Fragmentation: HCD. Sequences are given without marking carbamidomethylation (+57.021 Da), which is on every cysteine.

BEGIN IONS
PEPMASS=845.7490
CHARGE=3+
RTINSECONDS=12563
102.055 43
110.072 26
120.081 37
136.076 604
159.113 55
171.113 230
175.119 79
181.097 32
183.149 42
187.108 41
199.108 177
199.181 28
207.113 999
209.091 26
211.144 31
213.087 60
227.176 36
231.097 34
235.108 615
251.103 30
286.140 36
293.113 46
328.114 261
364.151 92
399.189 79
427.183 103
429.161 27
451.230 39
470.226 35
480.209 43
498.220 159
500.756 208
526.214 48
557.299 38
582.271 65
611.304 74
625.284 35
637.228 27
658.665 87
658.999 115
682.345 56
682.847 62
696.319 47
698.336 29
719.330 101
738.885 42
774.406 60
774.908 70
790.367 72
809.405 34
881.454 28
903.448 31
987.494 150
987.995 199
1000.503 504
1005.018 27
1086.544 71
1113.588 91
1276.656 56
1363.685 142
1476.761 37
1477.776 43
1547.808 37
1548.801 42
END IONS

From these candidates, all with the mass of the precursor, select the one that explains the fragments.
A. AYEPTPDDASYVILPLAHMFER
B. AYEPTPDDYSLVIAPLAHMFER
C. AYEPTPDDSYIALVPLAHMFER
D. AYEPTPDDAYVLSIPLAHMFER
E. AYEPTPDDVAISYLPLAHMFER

AYEPTPDDVAISYLPLAHMFER, choice E. Matched b and y ions: 15 for A, 13 for B, 13 for C, 15 for D and 22 for E.

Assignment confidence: 99%
Peak assignments:
  175.12 y1
  451.23 y3
  582.27 y4
  719.33 y5
  790.37 y6
  903.45 y7
  1000.50 y8
  500.76 y8++
  1113.59 y9
  557.30 y9++
  1276.66 y10
  1363.69 y11
  682.35 y11++
  1476.76 y12
  738.89 y12++
  1547.81 y13
  774.41 y13++
  881.45 y15++
  987.49 y17++
  1086.54 y19++
  235.11 b2
  364.15 b3
  207.11 a2
  171.11 internal-VA
  181.10 internal-PT-H2O
  183.15 internal-LP-CO
  199.11 internal-PT
  211.14 internal-LP
  213.09 internal-PD
  251.10 internal-SY
  286.14 internal-DVA
  293.11 internal-YE
  328.11 internal-PDD
  427.18 internal-PDDV
  429.16 internal-TPDD
  498.22 internal-PDDVA
  526.21 internal-PTPDD
  611.30 internal-PDDVAI
  625.28 internal-PTPDDV
  102.06 imm(E)
  110.07 imm(H)
  120.08 imm(F)
  136.08 imm(Y)
  682.85 y11++ isotope
  774.91 y13++ isotope
  988.00 y17++ isotope
  1477.78 y12 isotope
  1548.80 y13 isotope